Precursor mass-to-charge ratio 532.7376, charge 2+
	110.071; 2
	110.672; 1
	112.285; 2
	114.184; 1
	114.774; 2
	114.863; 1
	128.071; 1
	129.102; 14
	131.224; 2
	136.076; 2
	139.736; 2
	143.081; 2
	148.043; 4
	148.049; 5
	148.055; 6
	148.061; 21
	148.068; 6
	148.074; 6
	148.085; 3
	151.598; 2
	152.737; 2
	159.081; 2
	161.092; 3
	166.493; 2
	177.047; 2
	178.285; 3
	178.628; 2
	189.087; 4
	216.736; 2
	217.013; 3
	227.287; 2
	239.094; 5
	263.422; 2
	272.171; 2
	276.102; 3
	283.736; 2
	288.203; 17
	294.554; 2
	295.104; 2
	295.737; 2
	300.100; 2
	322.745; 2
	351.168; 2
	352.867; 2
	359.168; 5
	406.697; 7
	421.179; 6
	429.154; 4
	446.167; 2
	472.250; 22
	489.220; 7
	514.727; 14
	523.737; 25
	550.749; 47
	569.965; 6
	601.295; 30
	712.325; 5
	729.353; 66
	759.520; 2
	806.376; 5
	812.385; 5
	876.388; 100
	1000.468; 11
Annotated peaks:
- a(2), 161.09
- b(2), 189.09
- M[+15.9949]Q internal, 276.10
- y(3), 359.17
- b(4)-H2O, 446.17
- y(4), 472.25
- y(8)^2, 489.22
- prec-H2O^2, 523.74
- y(5), 601.30
- y(6)-NH3, 712.33
- y(6), 729.35
- y(7)-CH4SO, 812.39
- y(7), 876.39
Sequence: STM[+15.9949]QELN[-17.0265]SR
Assignment confidence: moderate

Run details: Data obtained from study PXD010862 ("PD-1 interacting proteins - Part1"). Sample from Mus musculus. Sample conditions: material: CD4+ effector T cells; extract: Strep-Tactin affinity purification of PD-1 complexes. The digesting enzyme was trypsin. Instrument of acquisition: Orbitrap Fusion Lumos. Multiply charged fragments may be listed at their singly charged m/z, since the data were charge-deconvoluted.